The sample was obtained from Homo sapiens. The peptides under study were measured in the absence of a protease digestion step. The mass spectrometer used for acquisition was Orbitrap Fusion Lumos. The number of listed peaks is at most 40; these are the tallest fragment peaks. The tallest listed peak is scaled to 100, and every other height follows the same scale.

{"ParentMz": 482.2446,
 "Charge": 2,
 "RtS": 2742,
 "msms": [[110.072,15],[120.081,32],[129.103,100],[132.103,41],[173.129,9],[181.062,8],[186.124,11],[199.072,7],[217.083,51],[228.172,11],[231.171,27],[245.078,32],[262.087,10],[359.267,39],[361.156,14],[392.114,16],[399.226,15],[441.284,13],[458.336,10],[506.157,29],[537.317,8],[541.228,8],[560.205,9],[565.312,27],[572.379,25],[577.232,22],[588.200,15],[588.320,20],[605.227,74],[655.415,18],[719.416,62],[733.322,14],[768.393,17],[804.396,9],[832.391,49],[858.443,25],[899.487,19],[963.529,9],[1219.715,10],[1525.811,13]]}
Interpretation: DEM(ox)NVKVL
ID confidence: 99%
Mods: oxidation on M3 | Molecular formula: C40H70N10O15S | Calculated mass: 962.4743 Da | Share of listed intensity explained: 64% | Backbone bonds with an ion: 6 of 7 | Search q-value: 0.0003 | Source protein: Myosin light polypeptide 6 (MYL6, P60660) | Taxon: Homo sapiens | Neutral mass: 962.475 Da | Order not fixed by the main ion series: D1-E2
Peak identities: 605.227 (b5), 719.416 (y6), 217.083 (a2), 832.391 (b7), 132.103 (y1), 359.267 (y3), 245.078 (b2), 506.157 (b4), 231.171 (y2), 572.379 (y5), 577.232 (a5), 655.415 (y6-CH4SO), 768.393 (b7-CH4SO), 392.114 (b3), 588.200 (b5-NH3), 733.322 (b6), 361.156 (int(M(ox)NV)), 441.284 (int(NVKV)), 228.172 (int(VK)), 458.336 (y4), 262.087 (int(M(ox)N)), 804.396 (a7), 541.228 (b5-CH4SO)